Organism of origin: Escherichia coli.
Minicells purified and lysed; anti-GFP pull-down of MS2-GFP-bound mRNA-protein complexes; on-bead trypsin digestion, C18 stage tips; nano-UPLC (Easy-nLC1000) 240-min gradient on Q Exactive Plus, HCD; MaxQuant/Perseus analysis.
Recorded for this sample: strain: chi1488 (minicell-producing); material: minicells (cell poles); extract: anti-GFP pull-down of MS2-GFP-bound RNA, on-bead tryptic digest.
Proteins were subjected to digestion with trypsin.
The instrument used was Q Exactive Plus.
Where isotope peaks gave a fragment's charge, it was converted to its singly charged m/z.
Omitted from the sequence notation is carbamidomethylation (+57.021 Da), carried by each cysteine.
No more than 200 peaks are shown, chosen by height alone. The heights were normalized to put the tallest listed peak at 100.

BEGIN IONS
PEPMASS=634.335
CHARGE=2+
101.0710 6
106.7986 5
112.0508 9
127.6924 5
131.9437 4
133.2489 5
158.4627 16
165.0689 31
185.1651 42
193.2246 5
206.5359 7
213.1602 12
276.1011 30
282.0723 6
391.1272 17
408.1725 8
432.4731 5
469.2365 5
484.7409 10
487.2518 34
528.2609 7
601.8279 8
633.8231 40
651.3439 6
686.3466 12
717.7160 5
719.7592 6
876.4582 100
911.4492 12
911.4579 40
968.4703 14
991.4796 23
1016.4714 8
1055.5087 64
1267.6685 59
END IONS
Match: VLSGPQAQPAGDK
ID confidence: good, 90%
PTMs: none; Chemical formula: C54H90N16O19; Monoisotopic mass: 1266.6568 Da; Share of listed intensity explained: 46%; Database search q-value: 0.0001; Source protein: 6-phosphogluconate dehydrogenase, decarboxylating (gnd, P00350); Location: 302-314; Organism: Escherichia coli
Peak labels:
1055.51	y11
1267.67	prec
185.17	a2
911.46	y9
487.25	y5
968.47	y10
686.35	y7
213.16	b2
484.74	y10^2+
528.26	y11^2+
101.07	immonium Q
469.24	y5-H2O